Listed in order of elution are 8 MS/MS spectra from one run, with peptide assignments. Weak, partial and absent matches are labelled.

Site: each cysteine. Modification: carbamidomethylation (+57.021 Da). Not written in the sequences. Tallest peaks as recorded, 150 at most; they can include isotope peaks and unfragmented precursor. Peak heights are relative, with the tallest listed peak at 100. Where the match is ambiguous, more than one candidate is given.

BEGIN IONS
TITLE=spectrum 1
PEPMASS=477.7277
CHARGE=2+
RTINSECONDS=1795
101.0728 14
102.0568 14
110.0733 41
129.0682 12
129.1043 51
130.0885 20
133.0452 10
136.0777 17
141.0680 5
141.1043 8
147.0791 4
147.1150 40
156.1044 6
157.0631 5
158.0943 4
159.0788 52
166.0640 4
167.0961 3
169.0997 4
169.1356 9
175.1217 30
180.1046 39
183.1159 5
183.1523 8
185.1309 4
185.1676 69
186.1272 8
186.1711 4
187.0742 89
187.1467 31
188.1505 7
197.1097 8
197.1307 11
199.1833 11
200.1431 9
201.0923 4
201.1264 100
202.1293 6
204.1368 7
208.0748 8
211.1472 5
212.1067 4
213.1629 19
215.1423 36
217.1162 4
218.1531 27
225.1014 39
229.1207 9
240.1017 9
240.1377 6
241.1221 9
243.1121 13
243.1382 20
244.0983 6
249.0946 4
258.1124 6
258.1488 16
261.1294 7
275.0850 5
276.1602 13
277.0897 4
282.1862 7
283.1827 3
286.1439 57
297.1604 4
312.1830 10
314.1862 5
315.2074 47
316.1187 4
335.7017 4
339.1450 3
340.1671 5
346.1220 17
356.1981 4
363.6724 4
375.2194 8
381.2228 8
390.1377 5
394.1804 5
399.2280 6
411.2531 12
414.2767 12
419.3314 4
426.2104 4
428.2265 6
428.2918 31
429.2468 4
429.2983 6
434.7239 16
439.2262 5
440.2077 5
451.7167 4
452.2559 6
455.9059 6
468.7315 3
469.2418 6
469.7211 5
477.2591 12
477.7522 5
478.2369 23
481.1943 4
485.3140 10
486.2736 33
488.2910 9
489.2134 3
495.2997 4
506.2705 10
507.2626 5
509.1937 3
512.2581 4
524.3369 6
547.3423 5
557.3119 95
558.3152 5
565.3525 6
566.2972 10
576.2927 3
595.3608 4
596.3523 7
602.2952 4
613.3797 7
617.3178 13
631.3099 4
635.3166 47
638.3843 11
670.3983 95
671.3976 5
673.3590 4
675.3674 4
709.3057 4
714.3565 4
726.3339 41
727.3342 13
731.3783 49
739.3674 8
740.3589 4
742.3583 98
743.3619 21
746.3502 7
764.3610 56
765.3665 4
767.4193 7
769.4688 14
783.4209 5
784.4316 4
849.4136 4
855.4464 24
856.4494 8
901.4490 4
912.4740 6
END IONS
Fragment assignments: y1 +K at 147.12 | y2 +A at 218.15 | y3 +Y at 381.22 | y4 +A at 452.26 | y5 +N at 566.30 | y6 +C at 726.33 | y6++ at 363.67 | b2 +DI at 229.12 | y1-H2O at 129.10 | y1-NH3 at 130.09 | y2-H2O at 200.14 | y6-NH3 at 709.31 | a2 at 201.13 | imm. C(cam) at 133.05 | imm. Y at 136.08 | a2 M+1 at 202.13 | y6 M+1 at 727.33
Peptide: DICNAYAK, high
Further peaks fit a co-eluting peptide: AGNVQAPIGK, charge 2, m/z 477.78; its peaks: b2 at 129.07 | y2 at 204.14 | b3 at 243.11 | y4 at 414.28 | y5 at 485.31 | y6 at 613.38

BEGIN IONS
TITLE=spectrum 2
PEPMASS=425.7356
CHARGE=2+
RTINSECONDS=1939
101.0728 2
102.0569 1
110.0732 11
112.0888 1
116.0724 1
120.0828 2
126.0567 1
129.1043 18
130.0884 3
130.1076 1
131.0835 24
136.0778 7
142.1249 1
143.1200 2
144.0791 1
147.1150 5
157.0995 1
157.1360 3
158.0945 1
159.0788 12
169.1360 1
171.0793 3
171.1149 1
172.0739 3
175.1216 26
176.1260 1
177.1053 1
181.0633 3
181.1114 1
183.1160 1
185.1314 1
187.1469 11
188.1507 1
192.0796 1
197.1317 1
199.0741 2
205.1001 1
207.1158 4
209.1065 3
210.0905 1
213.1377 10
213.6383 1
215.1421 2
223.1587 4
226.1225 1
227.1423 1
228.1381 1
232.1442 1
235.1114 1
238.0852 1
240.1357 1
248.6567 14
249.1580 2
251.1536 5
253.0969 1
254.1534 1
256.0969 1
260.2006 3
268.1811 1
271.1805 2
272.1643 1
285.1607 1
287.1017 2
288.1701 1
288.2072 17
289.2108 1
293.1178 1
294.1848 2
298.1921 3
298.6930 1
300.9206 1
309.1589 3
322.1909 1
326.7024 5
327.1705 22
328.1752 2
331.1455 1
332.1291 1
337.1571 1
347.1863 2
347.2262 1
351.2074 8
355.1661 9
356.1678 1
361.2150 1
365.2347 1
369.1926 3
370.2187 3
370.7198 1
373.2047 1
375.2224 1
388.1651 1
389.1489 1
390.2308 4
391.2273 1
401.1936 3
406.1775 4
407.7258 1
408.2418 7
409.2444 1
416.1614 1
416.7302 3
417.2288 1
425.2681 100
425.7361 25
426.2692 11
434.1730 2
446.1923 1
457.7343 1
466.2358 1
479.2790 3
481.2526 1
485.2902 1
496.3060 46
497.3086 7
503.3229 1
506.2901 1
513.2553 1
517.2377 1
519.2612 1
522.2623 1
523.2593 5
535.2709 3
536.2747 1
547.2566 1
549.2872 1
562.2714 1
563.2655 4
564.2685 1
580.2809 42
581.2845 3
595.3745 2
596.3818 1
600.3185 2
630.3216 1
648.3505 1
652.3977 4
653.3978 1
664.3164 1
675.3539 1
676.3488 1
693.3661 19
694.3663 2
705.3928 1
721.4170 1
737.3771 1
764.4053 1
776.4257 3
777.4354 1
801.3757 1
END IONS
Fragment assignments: no assignments
Peptide: no confident match

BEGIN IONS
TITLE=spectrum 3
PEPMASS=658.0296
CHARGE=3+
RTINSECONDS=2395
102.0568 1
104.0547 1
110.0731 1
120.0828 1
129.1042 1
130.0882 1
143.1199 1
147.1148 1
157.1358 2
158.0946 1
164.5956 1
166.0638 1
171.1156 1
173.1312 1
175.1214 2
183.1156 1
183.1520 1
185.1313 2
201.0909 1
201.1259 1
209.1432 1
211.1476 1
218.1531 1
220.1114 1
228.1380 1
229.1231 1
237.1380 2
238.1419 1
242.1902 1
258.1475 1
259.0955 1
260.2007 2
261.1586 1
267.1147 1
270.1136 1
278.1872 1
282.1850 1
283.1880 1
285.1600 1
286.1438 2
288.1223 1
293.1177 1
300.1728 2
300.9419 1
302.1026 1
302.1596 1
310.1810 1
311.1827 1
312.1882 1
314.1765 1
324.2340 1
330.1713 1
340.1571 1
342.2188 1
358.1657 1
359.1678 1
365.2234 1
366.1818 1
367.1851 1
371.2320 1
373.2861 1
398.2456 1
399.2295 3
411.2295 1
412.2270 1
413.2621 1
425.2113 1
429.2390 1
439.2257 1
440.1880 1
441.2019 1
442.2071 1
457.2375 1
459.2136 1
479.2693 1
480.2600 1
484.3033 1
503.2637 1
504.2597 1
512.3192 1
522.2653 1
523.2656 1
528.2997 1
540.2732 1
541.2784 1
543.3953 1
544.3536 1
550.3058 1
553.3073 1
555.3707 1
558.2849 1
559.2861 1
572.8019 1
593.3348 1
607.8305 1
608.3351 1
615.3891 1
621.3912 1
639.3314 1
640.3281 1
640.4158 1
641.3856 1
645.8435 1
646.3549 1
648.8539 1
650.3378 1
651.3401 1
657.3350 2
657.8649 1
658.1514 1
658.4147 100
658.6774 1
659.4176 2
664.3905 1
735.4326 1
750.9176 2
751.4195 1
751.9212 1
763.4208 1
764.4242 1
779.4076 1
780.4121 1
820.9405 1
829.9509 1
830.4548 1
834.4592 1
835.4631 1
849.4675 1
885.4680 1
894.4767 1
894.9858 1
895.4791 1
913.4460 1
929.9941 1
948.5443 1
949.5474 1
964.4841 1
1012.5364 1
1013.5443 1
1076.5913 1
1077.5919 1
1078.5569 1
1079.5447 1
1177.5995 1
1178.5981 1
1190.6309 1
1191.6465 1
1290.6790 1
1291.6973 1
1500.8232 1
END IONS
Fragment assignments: y1 +K at 147.11 | y2 +Y at 310.18 | y3 +D at 425.21 | y4 +K at 553.31 | y6 +PE at 779.41 | y8 +GQ at 964.48 | y10 +VN at 1177.60 | y11 +L at 1290.68 | y11++ at 645.84 | y13 +PI at 1500.82 | y13++ at 750.92 | y15++ +GT at 829.95 | y16++ +E at 894.48 | y17++ +A at 929.99 | b2 +LA at 185.13 | b3 +E at 314.18 | y1-H2O at 129.10 | y1-NH3 at 130.09 | y15-H2O++ at 820.94 | y16-H2O++ at 885.47 | a2 at 157.14 | imm. E at 102.06 | y2 M+1 at 311.18 | y13++ M+1 at 751.42 | y13++ M+2 at 751.92 | y6 M+1 at 780.41 | y15++ M+1 at 830.45 | y16++ M+1 at 894.99 | y10 M+1 at 1178.60
Peptide: LAEGTPILVNGQPEKDYK, very high
Further peaks fit a co-eluting peptide: VHEIALFNQNK, charge 2, m/z 656.86; its peaks: b2 at 237.14 | y2 at 261.16 | b3 at 366.18 | b4 at 479.27 | y4 at 503.26 | b5 at 550.31 | y5 at 650.34 | y6 at 763.42 | y7 at 834.46 | y9 at 1076.59

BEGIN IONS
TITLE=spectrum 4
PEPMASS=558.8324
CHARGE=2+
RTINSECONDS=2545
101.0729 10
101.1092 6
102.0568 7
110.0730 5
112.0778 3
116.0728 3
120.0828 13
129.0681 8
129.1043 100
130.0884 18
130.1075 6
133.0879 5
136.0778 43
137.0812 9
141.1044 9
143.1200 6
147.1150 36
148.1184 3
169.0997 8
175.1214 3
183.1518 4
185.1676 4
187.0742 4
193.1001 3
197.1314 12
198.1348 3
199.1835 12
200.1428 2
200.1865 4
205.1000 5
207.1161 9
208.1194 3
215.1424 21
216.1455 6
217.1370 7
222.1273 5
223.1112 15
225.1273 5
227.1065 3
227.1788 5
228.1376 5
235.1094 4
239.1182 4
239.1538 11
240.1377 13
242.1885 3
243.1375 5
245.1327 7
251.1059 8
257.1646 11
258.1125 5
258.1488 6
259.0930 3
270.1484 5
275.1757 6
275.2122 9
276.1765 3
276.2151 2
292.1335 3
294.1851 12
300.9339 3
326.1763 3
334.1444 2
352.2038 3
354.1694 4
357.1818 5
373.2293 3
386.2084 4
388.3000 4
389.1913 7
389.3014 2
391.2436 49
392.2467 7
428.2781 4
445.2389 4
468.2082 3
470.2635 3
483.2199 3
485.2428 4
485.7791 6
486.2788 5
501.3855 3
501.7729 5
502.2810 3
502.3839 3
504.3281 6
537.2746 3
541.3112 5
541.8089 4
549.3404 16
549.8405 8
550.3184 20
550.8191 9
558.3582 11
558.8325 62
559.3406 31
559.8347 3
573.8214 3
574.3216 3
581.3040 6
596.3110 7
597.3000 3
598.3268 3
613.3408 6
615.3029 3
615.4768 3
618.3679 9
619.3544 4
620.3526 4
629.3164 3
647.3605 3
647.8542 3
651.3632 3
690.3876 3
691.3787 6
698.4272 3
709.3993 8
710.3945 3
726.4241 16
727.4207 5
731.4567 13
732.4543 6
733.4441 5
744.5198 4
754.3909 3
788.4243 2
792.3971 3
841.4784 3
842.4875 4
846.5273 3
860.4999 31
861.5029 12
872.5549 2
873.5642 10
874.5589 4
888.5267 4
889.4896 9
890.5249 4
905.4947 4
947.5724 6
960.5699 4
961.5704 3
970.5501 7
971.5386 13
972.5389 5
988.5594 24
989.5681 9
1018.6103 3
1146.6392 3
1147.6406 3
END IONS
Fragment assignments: y1 +K at 147.12 | y2 +F at 294.19 | y3 +P at 391.24 | y4 +L at 504.33 | y5 +N at 618.37 | y6 +I at 731.46 | y7 +E at 860.50 | y8 +Q at 988.56 | b2 +KQ at 257.16 | b3 +E at 386.21 | b5 +IN at 613.34 | b6 +L at 726.42 | b8 +PF at 970.55 | b8++ at 485.78 | y1-H2O at 129.10 | y1-NH3 at 130.09 | y2-H2O at 276.18 | y3-H2O at 373.23 | y7-H2O at 842.49 | y8-NH3 at 971.54 | b2-H2O at 239.15 | b2-NH3 at 240.14 | b5-NH3 at 596.31 | b6-NH3 at 709.40 | a1 at 101.11 | a6 at 698.43 | p-NH3++ at 550.32 | p++ at 558.83 | EIN internal at 357.18 | QEIN internal at 485.24 | imm. Q at 101.07 | imm. E at 102.06 | imm. F at 120.08 | y1-H2O M+1 at 130.11 | y1 M+1 at 148.12 | y3 M+1 at 392.25 | b8++ M+1 at 486.28 | p-NH3++ M+1 at 550.82 | y6 M+1 at 732.45 | y7 M+1 at 861.50 | y8-NH3 M+1 at 972.54 | y8 M+1 at 989.57
Peptide: KQEINLPFK, very high

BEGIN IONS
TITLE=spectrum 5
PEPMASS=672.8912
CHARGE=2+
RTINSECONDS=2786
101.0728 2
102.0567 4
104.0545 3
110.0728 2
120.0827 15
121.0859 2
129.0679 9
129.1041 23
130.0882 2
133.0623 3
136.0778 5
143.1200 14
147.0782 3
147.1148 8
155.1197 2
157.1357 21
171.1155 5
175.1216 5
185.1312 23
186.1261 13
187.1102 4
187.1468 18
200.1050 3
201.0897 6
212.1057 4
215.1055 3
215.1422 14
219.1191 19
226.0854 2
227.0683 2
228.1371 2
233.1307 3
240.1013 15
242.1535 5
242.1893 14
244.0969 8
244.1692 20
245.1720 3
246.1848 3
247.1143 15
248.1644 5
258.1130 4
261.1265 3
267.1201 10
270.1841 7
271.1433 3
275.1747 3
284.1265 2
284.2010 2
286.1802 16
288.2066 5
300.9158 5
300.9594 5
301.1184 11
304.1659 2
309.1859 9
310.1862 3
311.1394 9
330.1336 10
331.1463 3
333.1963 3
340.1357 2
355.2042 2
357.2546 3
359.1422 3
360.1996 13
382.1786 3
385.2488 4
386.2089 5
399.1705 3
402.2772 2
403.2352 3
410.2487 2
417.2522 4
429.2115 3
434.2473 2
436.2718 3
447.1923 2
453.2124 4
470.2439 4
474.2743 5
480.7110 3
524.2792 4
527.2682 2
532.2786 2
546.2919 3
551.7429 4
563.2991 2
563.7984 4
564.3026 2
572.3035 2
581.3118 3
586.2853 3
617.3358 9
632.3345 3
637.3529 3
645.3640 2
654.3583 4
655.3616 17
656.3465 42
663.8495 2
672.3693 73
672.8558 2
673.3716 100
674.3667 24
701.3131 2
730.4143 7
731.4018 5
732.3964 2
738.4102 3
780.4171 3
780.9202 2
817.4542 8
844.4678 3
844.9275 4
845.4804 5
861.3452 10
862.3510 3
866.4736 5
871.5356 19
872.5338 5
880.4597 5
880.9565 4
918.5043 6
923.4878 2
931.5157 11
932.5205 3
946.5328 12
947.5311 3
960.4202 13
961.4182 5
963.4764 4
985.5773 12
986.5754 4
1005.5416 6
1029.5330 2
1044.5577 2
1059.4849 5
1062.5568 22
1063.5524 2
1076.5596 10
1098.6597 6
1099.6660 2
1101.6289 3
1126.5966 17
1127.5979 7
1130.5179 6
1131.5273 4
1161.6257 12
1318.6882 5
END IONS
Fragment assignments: y1 +K at 147.11 | y2 +V at 246.18 | y4 +GV at 402.28 | y9 at 871.54 | y9++ at 436.27 | y10 +N at 985.58 | y11 +L at 1098.66 | b2 +M[+15.9949]V at 247.11 | b3 +L at 360.20 | y1-H2O at 129.10 | y1-NH3 at 130.09 | y4-NH3 at 385.25 | a2 at 219.12 | imm. M at 104.05 | y9 M+1 at 872.53 | y10 M+1 at 986.58 | y11 M+1 at 1099.67
Peptide: M[+15.9949]VLNPTASIGVVK, high
Further peaks fit a co-eluting peptide: AIVGSTSLAEIER, charge 2, m/z 673.38; its peaks: y1 at 175.12 | b2 at 185.13 | b3 at 284.20 | y2 at 304.17 | y3 at 417.25 | y4 at 546.29 | y5 at 617.34 | y6 at 730.41 | y7 at 817.45 | y8 at 918.50 | y10 at 1062.56 | y11 at 1161.63

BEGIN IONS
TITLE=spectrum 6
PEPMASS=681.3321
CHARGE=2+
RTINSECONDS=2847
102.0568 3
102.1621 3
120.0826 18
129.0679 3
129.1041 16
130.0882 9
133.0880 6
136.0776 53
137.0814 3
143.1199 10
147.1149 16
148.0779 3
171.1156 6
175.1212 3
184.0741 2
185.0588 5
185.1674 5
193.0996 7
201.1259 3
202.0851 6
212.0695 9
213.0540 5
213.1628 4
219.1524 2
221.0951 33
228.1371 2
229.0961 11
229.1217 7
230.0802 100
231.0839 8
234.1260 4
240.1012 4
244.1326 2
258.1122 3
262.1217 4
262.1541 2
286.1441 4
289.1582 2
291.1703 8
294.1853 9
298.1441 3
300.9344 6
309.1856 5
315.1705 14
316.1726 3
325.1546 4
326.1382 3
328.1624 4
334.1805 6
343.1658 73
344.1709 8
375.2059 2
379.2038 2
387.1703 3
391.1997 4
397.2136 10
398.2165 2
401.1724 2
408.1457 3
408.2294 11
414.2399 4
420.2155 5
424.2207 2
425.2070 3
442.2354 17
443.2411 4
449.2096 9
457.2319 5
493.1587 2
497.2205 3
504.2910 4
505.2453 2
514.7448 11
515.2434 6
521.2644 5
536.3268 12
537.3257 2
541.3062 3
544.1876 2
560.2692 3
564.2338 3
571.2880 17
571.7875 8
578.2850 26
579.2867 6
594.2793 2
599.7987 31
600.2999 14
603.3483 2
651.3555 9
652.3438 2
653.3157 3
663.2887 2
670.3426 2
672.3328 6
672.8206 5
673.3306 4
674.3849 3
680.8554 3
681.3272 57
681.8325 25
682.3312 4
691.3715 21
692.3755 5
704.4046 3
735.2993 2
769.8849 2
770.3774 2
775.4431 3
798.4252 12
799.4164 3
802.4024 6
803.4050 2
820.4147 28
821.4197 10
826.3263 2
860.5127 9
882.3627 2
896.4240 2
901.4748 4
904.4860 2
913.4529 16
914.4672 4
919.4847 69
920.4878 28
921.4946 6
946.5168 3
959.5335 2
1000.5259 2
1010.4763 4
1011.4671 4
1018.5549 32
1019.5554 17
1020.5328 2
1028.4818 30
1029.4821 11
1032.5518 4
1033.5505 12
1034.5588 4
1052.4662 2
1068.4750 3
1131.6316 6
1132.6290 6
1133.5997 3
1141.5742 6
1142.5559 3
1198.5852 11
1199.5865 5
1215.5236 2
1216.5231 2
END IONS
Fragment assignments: y1 +K at 147.11 | y2 +F at 294.19 | y3 +N at 408.23 | y4 +K at 536.33 | y5 +D at 651.36 | y6 +F at 798.43 | y7 +D at 913.45 | y7++ at 457.23 | y8 +D at 1028.48 | y8++ at 514.74 | y9 +L at 1141.57 | y9++ at 571.29 | y10 +G at 1198.59 | y10++ at 599.80 | b2 +YG at 221.10 | b3 +L at 334.18 | b4 +D at 449.21 | b5 +D at 564.23 | b9 at 1068.48 | y1-H2O at 129.10 | y1-NH3 at 130.09 | y3-NH3 at 391.20 | y7-NH3 at 896.42 | y8-H2O at 1010.48 | a2 at 193.10 | p-H2O++ at 672.33 | p-NH3++ at 672.82 | p++ at 681.33 | GLD internal at 286.14 | GLDD internal at 401.17 | FDKN internal at 505.25 | imm. F at 120.08 | imm. Y at 136.08 | imm. Y M+1 at 137.08 | y8++ M+1 at 515.24 | y4 M+1 at 537.33 | y9++ M+1 at 571.79 | y10++ M+1 at 600.30 | p++ M+1 at 681.83 | p++ M+2 at 682.33 | y8 M+1 at 1029.48 | y10 M+1 at 1199.59
Peptide: YGLDDFDKNFK, very high
Further peaks fit a co-eluting peptide: DNLVVEIGTEGSK, charge 2, m/z 680.86; its peaks: b2 at 230.08 | y3 at 291.17 | b3 at 343.17 | y4 at 420.22 | b4 at 442.24 | y5 at 521.26 | b5 at 541.31 | y6 at 578.29 | y7 at 691.37 | y8 at 820.41 | y9 at 919.48 | y10 at 1018.55

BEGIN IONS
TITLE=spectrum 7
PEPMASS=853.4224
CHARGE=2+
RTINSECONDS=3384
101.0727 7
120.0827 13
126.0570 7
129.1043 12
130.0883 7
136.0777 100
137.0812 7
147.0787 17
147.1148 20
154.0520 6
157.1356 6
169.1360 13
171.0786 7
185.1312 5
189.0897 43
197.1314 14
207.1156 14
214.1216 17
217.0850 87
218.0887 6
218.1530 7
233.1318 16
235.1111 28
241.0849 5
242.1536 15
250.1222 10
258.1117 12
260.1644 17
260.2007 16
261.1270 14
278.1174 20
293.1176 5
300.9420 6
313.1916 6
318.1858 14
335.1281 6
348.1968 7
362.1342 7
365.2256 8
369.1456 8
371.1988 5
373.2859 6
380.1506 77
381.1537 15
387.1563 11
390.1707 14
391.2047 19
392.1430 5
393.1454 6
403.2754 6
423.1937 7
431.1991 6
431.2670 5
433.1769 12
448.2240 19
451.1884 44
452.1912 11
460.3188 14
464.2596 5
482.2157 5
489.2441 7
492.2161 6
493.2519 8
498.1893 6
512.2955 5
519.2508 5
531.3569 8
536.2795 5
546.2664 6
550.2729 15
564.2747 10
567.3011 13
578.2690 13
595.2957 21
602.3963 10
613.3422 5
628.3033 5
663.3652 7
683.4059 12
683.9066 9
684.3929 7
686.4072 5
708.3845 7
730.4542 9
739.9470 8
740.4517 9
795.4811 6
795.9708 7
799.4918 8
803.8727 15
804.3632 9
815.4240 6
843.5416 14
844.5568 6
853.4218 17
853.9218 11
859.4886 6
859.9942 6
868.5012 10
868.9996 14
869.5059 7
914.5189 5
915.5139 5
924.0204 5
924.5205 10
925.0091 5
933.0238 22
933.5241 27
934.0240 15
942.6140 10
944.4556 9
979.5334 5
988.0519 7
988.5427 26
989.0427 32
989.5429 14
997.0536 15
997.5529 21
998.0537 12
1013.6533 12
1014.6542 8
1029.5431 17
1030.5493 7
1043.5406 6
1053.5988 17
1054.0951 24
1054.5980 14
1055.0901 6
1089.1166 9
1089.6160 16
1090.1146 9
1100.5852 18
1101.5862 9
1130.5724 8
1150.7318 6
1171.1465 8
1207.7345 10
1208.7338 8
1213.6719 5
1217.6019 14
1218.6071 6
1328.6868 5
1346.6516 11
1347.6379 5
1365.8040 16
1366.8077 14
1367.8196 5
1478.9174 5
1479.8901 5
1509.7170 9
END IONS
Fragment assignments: y1 +K at 147.11 | y2 +A at 218.15 | y3 +F at 365.23 | y4 +F at 512.30 | y5 +T at 613.34 | y7 +MA at 815.42 | y9 +VE at 1043.54 | y10 +S at 1130.57 | y11 +S at 1217.60 | y12 +E at 1346.65 | y13 +Y at 1509.72 | b2 +VP at 197.13 | b4 +YE at 489.24 | y1-H2O at 129.10 | y1-NH3 at 130.09 | y3-NH3 at 348.20 | a2 at 169.14 | p++ at 853.42 | imm. F at 120.08 | imm. Y at 136.08 | imm. Y M+1 at 137.08 | p++ M+1 at 853.92 | y11 M+1 at 1218.61
Peptide: VPYESSVEMATFFAK, very high

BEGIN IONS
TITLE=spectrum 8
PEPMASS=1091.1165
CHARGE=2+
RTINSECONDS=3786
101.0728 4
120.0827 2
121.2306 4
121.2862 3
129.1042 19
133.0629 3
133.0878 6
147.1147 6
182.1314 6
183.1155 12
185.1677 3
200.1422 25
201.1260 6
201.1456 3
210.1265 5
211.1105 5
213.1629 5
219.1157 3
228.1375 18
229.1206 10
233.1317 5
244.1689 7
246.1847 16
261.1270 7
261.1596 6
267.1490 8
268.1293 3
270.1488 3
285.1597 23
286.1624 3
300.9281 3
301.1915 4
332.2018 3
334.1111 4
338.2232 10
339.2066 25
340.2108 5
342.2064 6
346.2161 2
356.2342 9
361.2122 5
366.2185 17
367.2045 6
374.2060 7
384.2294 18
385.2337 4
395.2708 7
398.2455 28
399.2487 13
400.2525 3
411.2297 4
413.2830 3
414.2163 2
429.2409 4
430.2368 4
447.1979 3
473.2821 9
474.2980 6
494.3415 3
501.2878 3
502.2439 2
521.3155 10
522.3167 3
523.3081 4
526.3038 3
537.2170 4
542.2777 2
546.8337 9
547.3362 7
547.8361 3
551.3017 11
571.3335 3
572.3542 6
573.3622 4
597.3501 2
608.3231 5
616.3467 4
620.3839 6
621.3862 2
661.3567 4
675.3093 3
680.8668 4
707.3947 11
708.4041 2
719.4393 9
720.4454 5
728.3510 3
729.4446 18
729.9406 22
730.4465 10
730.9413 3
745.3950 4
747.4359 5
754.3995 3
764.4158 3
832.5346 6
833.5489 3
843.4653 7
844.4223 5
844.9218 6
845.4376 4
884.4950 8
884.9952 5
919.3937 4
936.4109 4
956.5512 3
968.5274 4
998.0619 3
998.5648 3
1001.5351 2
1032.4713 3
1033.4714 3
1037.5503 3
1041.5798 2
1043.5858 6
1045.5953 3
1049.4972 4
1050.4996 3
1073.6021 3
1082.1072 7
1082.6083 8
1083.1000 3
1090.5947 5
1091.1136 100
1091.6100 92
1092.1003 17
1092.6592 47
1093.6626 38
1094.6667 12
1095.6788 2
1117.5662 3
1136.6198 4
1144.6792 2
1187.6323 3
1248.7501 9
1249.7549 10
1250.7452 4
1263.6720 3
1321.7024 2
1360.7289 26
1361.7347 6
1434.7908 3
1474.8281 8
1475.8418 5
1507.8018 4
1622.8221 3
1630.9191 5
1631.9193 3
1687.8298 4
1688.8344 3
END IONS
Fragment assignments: y1 +K at 147.11 | y2 +V at 246.18 | y3 +D at 361.21 | y4 +L at 474.30 | y7 +SSV at 747.44 | y10 +NAL at 1045.60 | y11 +V at 1144.68 | y15 at 1474.83 | y17 +GV at 1630.92 | y18++ +H at 884.50 | y21++ +GGL at 998.06 | y22++ +S at 1041.58 | b6 at 551.30 | b7 +G at 608.32 | b8 +V at 707.39 | b9 +G at 764.42 | b12 +SSV at 1037.55 | b13 +V at 1136.62 | b15 +NA at 1321.70 | b15++ at 661.36 | b16 +L at 1434.79 | b21++ at 968.53 | y1-H2O at 129.10 | a6 at 523.31 | p-H2O++ at 1082.11 | p++ at 1091.11 | b8 M+1 at 708.40 | y18++ M+1 at 885.00 | y21++ M+1 at 998.56 | p-H2O++ M+1 at 1082.61 | p++ M+1 at 1091.61 | y15 M+1 at 1475.84 | y17 M+1 at 1631.92
Peptide: VSGGLHGVGSSVVNALSSVLDVK, very high
Further peaks fit a co-eluting peptide: DLISMDFPGYSIGGLSVGEPK, charge 2, m/z 1091.56; its peaks: b2 at 229.12 | y2 at 244.17 | b3 at 342.21 | b4 at 429.24 | y4 at 430.24 | b6 at 675.31 | y9 at 843.47 | y10 at 956.55 | y11 at 1043.59 | y13 at 1263.67 | y14 at 1360.73 | y15 at 1507.80 | y16 at 1622.82

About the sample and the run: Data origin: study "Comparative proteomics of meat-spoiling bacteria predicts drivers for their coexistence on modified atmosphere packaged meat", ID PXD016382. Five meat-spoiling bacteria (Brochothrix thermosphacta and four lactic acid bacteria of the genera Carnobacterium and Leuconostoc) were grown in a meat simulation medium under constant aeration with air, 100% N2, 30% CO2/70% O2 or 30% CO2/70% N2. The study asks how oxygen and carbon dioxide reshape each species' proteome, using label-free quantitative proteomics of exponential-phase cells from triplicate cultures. Experimental condition: material: bacterial cells; medium: meat simulation medium; time: exponential growth phase. Proteins were proteolysed with trypsin. Spectra were recorded on Q Exactive HF-X using HCD fragmentation.